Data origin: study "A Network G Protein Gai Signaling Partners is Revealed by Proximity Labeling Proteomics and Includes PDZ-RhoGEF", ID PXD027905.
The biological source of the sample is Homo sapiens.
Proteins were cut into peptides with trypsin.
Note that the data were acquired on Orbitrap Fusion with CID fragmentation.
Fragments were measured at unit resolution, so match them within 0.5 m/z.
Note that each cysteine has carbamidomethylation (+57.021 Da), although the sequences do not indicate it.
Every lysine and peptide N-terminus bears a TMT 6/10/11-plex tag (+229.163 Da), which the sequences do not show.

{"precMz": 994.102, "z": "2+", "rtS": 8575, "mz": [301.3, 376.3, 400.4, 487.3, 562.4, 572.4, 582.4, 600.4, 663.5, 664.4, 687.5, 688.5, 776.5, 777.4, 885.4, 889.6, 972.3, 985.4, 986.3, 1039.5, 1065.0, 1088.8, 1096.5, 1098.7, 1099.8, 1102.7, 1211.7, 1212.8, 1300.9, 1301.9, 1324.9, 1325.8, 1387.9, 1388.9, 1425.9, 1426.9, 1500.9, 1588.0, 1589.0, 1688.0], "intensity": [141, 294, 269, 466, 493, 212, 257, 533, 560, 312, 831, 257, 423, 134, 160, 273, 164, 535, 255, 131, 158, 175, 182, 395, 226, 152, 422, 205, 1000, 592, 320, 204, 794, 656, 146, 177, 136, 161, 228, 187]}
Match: AVSISPTNVILTWK (prob. 99%)
Modified residues: only the fixed ones
Monoisotopic mass: 1986.1919 Da
Share of listed intensity explained: 86%
Cleavages seen: 11 of 13
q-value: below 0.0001
Protein's organism: Homo sapiens
Stretches of unproven order: P6-T7, N8-V9
Interpreted peaks: 1300.9 [y9], 687.5 [b5], 1387.9 [y10], 1388.9 [y10 iso1], 1301.9 [y9 iso1], 663.5 [y3], 985.4 [precursor-H2O²⁺], 600.4 [b4], 562.4 [y2], 487.3 [b3], 776.5 [y4], 1211.7 [b10], 1098.7 [b9], 1324.9 [b11], 664.4 [y3 iso1], 376.3 [y1], 889.6 [y5], 400.4 [b2], 582.4 [b4-H2O], 688.5 [b5 iso1], 1099.8 [b9 iso1], 572.4 [a4], 1212.8 [b10 iso1], 1325.8 [b11 iso1], 1588.0 [y12], 1102.7 [y7], 1425.9 [b12], 301.3 [b1], 1500.9 [y11], 777.4 [y4 iso1]